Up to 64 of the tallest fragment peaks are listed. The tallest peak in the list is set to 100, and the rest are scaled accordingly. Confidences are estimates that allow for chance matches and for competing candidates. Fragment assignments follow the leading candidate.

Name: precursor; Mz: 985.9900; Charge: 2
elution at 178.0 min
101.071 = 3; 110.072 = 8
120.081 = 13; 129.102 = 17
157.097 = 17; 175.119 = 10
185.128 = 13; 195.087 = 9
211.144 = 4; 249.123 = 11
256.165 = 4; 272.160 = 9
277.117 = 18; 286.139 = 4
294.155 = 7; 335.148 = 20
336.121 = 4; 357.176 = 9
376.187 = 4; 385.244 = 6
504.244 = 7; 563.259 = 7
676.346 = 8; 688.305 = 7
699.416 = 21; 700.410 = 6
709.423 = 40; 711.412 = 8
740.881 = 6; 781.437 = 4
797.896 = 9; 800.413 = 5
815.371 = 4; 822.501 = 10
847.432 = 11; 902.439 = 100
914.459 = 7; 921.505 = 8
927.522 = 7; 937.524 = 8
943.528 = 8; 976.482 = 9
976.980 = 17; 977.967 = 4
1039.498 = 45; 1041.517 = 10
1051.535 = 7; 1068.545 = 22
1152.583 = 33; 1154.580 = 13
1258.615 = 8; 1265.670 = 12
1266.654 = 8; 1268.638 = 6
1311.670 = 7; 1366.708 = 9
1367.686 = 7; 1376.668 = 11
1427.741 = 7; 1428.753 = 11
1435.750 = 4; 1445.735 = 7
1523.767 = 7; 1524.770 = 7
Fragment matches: 175.119 -> y1 +R, 335.148 -> y2 +C[+57.0215], 563.259 -> y4 +VE, 676.346 -> y5 +I, 902.439 -> y7 +PE, 1039.498 -> y8 +H, 1152.583 -> y9 +L, 1265.670 -> y10 +I, 1366.708 -> y11 +T, 740.881 -> y12^2 +N, 797.896 -> y13^2 +N, 847.432 -> y14^2 +V, 277.117 -> b2 +FE, 376.187 -> b3 +V, 1068.545 -> b9, 914.459 -> b8-NH3, 249.123 -> a2, 976.482 -> p-H2O^2, 976.980 -> p-NH3^2, 110.072 -> imm. H, 120.081 -> imm. F
Best hit: FEVNNTILHPEIVEC[+57.0215]R via the M+1 peak (fairly confident, 90%)
Bond coverage: 12 of 15
Protein match: Xaa-Pro dipeptidase (PEPD, P12955)
Location: 169-184
Precursor neutral mass: 1969.965 Da (M+1 peak)
Order not fixed by the main ion series: F1-E2, P10-E11, V13-E14

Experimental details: Sample origin: Homo sapiens. Sample details: material: formalin-fixed paraffin-embedded tumor tissue; clinical group: diffuse large B-cell lymphoma; mixed: patient tumor and super-SILAC cell line standard; extract: tryptic peptides, strong anion exchange fractionation. The peptides result from digestion with trypsin. The peptide ions were fragmented by HCD.